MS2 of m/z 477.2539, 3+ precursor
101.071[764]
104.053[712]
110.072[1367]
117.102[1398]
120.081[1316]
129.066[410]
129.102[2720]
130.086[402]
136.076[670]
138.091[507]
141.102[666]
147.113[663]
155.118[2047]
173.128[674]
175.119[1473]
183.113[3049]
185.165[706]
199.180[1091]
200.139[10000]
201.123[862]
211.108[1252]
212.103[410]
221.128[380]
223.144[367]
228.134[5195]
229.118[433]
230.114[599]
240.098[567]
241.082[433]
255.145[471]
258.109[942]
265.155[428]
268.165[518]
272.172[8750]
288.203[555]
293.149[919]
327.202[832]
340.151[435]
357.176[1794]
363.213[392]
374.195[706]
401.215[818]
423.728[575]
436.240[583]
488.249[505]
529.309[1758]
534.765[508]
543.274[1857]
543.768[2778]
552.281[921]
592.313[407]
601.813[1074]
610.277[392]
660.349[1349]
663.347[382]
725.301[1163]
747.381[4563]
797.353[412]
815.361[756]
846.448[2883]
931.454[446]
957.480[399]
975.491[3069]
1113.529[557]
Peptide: NLVQEVSMKEPR (confident, 99%)
Mods: none
Chemical formula: C60H104N18O20S
Theoretical neutral mass: 1428.7395 Da
Precursor error: +0.3 ppm
Bond coverage: 10 of 11
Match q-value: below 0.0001
From protein: Multifunctional protein CAD (cad, A0A8C4HKD8)
Protein positions: 166-177
Taxon: Dicentrarchus labrax
Stretches of unproven order: N1-L2
Fragment assignments: 175.12 = y1, 272.17 = y2, 401.22 = y3, 529.31 = y4, 265.16 = y4 2+, 660.35 = y5, 747.38 = y6, 374.20 = y6 2+, 846.45 = y7, 423.73 = y7 2+, 975.49 = y8, 488.25 = y8 2+, 552.28 = y9 2+, 601.81 = y10 2+, 228.13 = b2, 327.20 = b3, 255.15 = y2-NH3, 957.48 = y8-H2O, 543.27 = y9-H2O 2+, 543.77 = y9-NH3 2+, 211.11 = b2-NH3, 200.14 = a2, 201.12 = EV-CO internal, 229.12 = EV internal, 230.11 = QE-CO internal, 240.10 = QE-H2O internal, 258.11 = QE internal, 357.18 = VQE internal, 101.07 = immonium Q, 104.05 = immonium M

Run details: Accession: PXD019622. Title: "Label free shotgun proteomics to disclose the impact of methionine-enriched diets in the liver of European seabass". The sample comes from Dicentrarchus labrax. Sample details: material: liver; time: 85 days of feeding. Cleaved with trypsin. Note that the instrument was Q Exactive.